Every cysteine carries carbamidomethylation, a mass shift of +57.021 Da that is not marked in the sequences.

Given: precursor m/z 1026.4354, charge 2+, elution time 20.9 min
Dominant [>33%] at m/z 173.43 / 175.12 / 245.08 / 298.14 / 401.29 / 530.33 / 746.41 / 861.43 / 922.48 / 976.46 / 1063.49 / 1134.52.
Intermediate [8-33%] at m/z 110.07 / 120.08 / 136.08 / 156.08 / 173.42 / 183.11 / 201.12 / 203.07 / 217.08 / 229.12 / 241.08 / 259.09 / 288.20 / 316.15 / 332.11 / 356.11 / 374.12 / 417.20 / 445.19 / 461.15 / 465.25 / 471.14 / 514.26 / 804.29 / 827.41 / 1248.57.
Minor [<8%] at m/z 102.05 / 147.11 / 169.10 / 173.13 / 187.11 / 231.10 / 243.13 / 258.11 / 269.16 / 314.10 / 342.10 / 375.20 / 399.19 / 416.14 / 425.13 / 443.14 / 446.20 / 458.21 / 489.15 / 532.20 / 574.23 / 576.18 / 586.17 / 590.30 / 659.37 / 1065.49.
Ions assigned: {"102.05": "imm. E", "173.13": "a2", "175.12": "y1", "183.11": "b2-H2O", "201.12": "b2", "203.07": "int. SD", "217.08": "int. SE", "231.10": "int. EE-CO", "241.08": "int. EE-H2O", "243.13": "int. EL", "245.08": "int. DE", "259.09": "int. EE", "288.20": "y2", "298.14": "b3-H2O", "314.10": "int. SDE-H2O", "316.15": "b3", "332.11": "int. SDE", "356.11": "int. DEE-H2O", "374.12": "int. DEE", "401.29": "y3", "416.14": "int. DDNA", "417.20": "a4", "445.19": "b4", "461.15": "int. SDEE", "489.15": "int. DEED", "530.33": "y4", "574.23": "b5", "659.37": "y5", "746.41": "y6", "804.29": "b7", "861.43": "y7", "976.46": "y8", "1063.49": "y9", "1134.52": "y10", "1248.57": "y11"}
Interpretation: LSDEEDDNASDDSEELIR
Confidence: near certain, 99%
PTMs: none; Calculated monoisotopic mass: 2050.8451 Da; Share of listed intensity explained: 70%; Bonds covered: 15 of 17; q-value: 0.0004; Order not shown by the fragments: L1-S2

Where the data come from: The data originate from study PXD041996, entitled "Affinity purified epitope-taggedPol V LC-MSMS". Sample organism: Arabidopsis thaliana. Conditions of this sample: strain: T87 cell line; material: cultured cells; genotype: stably expressing 3xFLAG-10xHis-NRPE1 and GFP; extract: anti-FLAG affinity purified Pol V complex; medium: JPL3 medium. The digest was prepared with trypsin. Instrument: Q Exactive; fragmentation: HCD.